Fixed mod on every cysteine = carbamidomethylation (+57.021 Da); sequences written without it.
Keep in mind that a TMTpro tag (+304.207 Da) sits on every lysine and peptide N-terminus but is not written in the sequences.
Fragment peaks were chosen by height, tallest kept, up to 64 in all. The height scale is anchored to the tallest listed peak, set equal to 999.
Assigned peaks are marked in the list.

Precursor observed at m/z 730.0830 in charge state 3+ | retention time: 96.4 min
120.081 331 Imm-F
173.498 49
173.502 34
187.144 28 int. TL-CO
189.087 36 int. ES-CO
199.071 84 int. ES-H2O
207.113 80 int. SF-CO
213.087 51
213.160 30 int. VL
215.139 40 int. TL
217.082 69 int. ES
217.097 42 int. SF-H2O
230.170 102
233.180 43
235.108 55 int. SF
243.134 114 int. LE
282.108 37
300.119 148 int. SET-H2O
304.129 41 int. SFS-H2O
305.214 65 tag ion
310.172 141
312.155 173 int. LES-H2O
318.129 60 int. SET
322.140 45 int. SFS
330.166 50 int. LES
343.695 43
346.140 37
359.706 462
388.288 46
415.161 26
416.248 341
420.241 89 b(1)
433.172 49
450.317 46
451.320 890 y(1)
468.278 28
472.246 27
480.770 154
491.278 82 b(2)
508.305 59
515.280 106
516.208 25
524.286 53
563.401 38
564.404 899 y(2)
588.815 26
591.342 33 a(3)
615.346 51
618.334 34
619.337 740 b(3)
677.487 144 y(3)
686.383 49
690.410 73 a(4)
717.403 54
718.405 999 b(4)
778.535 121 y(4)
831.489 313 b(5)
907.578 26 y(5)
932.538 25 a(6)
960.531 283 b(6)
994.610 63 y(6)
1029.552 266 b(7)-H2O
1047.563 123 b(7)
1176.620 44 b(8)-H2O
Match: DAQVLESFSETLLK
Certainty: confident
Other possibilities: -
Theoretical neutral mass: 2187.2284 Da
Matched intensity: 75%
Cleavages seen: 13 of 13
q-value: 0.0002
Neutral mass: 2187.227 Da
Order not shown by the fragments: none

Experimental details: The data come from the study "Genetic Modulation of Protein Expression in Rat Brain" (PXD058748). Species sampled: Rattus norvegicus. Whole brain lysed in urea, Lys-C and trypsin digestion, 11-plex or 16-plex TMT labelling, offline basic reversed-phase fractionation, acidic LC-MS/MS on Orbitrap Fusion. Conditions of this sample: material: whole brain. Cleaved with trypsin. MS/MS on Orbitrap Fusion, fragmentation by HCD.